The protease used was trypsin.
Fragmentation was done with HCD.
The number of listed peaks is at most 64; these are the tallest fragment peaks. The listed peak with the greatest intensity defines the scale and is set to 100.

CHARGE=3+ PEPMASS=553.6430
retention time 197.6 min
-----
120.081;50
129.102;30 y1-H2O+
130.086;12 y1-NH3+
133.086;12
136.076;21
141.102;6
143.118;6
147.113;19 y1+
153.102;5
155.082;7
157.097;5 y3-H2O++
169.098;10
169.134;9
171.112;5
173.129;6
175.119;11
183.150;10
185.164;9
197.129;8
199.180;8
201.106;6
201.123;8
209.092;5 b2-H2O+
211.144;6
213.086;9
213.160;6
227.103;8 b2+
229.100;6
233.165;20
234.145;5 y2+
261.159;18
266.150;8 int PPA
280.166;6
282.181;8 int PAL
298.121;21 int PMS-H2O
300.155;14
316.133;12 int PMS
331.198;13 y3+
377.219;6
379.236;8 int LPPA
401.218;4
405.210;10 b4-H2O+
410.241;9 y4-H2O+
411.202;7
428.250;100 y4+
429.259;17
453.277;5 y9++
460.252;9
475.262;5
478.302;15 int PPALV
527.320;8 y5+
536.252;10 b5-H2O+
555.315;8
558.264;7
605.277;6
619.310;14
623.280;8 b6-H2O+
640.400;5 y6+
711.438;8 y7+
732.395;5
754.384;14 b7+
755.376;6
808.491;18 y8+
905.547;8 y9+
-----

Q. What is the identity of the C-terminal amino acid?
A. Lysine (K).

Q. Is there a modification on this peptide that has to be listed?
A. Nope.

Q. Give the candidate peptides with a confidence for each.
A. EPVPMSLPPALVPPSK (prob. 99%)